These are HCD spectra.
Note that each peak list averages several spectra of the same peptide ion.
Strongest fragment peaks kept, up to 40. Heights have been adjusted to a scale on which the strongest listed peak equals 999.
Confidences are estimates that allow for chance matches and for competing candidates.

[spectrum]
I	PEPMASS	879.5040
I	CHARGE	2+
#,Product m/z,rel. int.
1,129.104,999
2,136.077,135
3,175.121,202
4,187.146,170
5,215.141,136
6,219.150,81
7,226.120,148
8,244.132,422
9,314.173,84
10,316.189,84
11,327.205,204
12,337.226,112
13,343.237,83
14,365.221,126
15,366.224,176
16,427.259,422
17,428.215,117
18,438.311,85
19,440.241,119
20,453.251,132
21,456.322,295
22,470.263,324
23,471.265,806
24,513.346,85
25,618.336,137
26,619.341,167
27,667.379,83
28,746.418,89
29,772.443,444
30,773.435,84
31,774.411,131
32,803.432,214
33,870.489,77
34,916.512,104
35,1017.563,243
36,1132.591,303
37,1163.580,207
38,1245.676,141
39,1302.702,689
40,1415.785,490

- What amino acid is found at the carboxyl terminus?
  R (arginine).

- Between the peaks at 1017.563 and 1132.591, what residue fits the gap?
  Subtraction gives 115.028, which matches the residue mass of aspartate (D) (115.027).

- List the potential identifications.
  1. TLKLGLDTLGIETVER (confidence 99%)

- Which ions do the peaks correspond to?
  175.12 y1, 746.42 y6, 803.43 y7, 916.51 y8, 1017.56 y9, 1132.59 y10, 1245.68 y11, 1302.70 y12, 1415.79 y13, 772.44 y14^2+, 215.14 b2, 343.24 b3, 456.32 b4, 513.35 b5, 438.31 b4-H2O, 187.15 a2

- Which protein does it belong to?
  Arginine--tRNA ligase (argS, P11875), residues 561 to 576.

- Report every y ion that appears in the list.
  y1, y6, y7, y8, y9, y10, y11, y12, y13 and y14.

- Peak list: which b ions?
  b2, b3, b4 and b5.

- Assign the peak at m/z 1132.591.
  m/z 1132.591: y10, the last 10 residues (DTLGIETVER), charge 1+.